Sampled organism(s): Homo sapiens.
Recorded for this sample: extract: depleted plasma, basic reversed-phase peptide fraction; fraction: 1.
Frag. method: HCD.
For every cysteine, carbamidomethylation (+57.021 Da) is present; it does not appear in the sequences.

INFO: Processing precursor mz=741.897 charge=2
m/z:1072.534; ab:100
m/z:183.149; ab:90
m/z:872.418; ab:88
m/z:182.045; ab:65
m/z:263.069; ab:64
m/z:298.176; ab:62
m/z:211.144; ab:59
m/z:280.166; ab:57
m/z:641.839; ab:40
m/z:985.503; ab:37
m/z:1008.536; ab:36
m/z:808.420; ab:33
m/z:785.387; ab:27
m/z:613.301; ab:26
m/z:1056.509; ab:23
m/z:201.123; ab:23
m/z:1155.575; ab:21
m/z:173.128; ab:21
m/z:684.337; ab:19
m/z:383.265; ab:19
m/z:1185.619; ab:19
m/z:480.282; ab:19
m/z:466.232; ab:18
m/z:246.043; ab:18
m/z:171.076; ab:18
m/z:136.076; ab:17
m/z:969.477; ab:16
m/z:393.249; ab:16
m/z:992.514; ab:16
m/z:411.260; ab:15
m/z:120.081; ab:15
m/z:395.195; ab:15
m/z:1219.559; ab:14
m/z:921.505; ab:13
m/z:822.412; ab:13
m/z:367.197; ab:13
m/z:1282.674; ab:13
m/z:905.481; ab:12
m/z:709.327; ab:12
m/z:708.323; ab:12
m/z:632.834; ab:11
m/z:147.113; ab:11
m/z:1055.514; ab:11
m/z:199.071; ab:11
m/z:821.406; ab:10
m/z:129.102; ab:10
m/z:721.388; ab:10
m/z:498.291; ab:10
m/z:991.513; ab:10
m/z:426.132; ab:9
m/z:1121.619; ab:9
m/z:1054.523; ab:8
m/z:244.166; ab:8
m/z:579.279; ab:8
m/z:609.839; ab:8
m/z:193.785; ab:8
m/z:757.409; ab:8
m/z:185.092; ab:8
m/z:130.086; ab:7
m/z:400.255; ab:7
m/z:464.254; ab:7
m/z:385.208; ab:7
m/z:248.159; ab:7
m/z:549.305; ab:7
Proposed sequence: LSPLSISTAFAM(ox)TK, 99%
Modifications: oxidation on M12; Elemental formula: C66H111N15O21S; Matched intensity: 70%; Cleavages seen: 12 of 13; Protein: Antithrombin-III (SERPINC1, P01008); Protein positions: 110-123; Neutral mass: 1481.779 Da; Stretches of unproven order: L1-S2
Peak labels:
m/z:1072.534; ab:100; ann:y10
m/z:183.149; ab:90; ann:int(PL-CO)
m/z:872.418; ab:88; ann:y8
m/z:182.045; ab:65; ann:unknown
m/z:263.069; ab:64; ann:unknown
m/z:298.176; ab:62; ann:b3
m/z:211.144; ab:59; ann:int(PL)
m/z:280.166; ab:57; ann:b3-H2O
m/z:641.839; ab:40; ann:y12++
m/z:985.503; ab:37; ann:y9
m/z:1008.536; ab:36; ann:y10-CH4SO
m/z:808.420; ab:33; ann:y8-CH4SO
m/z:785.387; ab:27; ann:y7
m/z:613.301; ab:26; ann:y5
m/z:1056.509; ab:23; ann:unknown
m/z:201.123; ab:23; ann:b2
m/z:1155.575; ab:21; ann:unknown
m/z:173.128; ab:21; ann:a2
m/z:684.337; ab:19; ann:y6
m/z:383.265; ab:19; ann:a4
m/z:1185.619; ab:19; ann:y11
m/z:480.282; ab:19; ann:b5-H2O
m/z:466.232; ab:18; ann:y4
m/z:246.043; ab:18; ann:unknown
m/z:171.076; ab:18; ann:unknown
m/z:136.076; ab:17; ann:unknown
m/z:969.477; ab:16; ann:unknown
m/z:393.249; ab:16; ann:b4-H2O
m/z:992.514; ab:16; ann:unknown
m/z:411.260; ab:15; ann:b4
m/z:120.081; ab:15; ann:imm(F)
m/z:395.195; ab:15; ann:y3
m/z:1219.559; ab:14; ann:unknown
m/z:921.505; ab:13; ann:y9-CH4SO
m/z:822.412; ab:13; ann:unknown
m/z:367.197; ab:13; ann:unknown
m/z:1282.674; ab:13; ann:y12
m/z:905.481; ab:12; ann:unknown
m/z:709.327; ab:12; ann:unknown
m/z:708.323; ab:12; ann:unknown
m/z:632.834; ab:11; ann:y12-H2O++
m/z:147.113; ab:11; ann:y1
m/z:1055.514; ab:11; ann:y10-NH3
m/z:199.071; ab:11; ann:unknown
m/z:821.406; ab:10; ann:unknown
m/z:129.102; ab:10; ann:y1-H2O
m/z:721.388; ab:10; ann:y7-CH4SO
m/z:498.291; ab:10; ann:b5
m/z:991.513; ab:10; ann:unknown
m/z:426.132; ab:9; ann:unknown
m/z:1121.619; ab:9; ann:y11-CH4SO
m/z:1054.523; ab:8; ann:y10-H2O
m/z:244.166; ab:8; ann:unknown
m/z:579.279; ab:8; ann:unknown
m/z:609.839; ab:8; ann:y12-CH4SO++
m/z:193.785; ab:8; ann:unknown
m/z:757.409; ab:8; ann:unknown
m/z:185.092; ab:8; ann:int(SP)
m/z:130.086; ab:7; ann:y1-NH3
m/z:400.255; ab:7; ann:unknown
m/z:464.254; ab:7; ann:unknown
m/z:385.208; ab:7; ann:int(SPLS)
m/z:248.159; ab:7; ann:y2
m/z:549.305; ab:7; ann:y5-CH4SO